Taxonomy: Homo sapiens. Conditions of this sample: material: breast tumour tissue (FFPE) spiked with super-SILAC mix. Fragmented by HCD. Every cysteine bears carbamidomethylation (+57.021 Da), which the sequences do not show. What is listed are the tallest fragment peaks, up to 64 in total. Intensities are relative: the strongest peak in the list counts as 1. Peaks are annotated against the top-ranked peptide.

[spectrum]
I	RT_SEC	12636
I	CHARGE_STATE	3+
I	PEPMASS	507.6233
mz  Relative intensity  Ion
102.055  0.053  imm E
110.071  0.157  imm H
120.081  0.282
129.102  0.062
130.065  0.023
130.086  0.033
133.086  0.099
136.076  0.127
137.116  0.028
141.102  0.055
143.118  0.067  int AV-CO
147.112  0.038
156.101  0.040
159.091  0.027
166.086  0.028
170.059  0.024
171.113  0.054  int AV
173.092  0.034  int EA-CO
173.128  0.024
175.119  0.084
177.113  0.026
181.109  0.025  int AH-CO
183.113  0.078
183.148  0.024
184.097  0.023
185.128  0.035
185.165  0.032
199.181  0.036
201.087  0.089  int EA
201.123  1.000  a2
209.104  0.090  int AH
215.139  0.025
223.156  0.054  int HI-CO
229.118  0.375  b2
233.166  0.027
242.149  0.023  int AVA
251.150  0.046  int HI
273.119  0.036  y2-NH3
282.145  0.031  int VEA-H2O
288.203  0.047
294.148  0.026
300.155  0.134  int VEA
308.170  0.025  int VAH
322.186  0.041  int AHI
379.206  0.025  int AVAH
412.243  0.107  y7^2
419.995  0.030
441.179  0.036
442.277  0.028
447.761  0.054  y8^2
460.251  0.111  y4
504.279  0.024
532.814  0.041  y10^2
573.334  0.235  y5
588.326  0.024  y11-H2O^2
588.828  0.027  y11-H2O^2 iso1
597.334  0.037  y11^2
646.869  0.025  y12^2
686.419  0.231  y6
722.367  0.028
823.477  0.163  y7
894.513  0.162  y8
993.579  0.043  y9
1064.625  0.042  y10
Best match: DLVEAVAHILGIRD [0.99]
Modifications: none
Elemental formula: C67H113N19O21
Precursor neutral mass: 1519.848 Da
Stretches of unproven order: D1-L2, G11-D14